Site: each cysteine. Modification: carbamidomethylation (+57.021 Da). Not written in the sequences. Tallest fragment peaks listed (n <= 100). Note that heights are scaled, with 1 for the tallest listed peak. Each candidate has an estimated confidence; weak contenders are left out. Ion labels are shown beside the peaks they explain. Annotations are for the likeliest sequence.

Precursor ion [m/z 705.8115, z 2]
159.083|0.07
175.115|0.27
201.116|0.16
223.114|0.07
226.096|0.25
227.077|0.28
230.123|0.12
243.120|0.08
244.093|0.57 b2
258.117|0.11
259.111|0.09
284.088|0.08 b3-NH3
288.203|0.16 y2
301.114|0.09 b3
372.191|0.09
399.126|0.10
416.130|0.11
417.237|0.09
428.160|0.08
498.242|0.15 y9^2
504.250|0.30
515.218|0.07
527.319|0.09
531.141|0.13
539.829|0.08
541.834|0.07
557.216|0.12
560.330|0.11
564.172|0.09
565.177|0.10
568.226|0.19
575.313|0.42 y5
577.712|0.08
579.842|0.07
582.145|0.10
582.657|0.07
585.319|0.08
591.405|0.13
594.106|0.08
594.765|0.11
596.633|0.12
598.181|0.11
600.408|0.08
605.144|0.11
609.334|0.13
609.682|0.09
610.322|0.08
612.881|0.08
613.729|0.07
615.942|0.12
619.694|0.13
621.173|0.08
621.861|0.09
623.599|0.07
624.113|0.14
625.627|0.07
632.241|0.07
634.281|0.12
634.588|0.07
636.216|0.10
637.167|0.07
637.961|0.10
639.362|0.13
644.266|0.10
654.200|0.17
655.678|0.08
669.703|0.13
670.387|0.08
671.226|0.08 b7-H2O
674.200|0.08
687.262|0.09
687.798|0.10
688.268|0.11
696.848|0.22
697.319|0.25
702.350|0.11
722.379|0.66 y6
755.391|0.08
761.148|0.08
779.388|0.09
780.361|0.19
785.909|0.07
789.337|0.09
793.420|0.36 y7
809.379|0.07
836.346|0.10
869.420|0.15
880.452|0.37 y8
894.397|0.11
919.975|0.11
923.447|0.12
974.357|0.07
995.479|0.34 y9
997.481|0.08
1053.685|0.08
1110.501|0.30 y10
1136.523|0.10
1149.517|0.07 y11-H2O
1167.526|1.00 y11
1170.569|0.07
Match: DQGDDSAFASEIR
Estimated probability: 0.99
Other candidates: none close
Chemical formula: C57H87N17O25 | Theoretical neutral mass: 1409.6059 Da | Bonds covered: 8 of 12 | Protein match: Translation initiation factor eIF2B subunit epsilon (TGME49_274190, A0A125YWB2) | Residues: 600-612 | Species: Toxoplasma gondii

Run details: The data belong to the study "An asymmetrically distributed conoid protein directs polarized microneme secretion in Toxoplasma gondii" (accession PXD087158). Sample: Toxoplasma gondii ME49. Digestion was done with trypsin.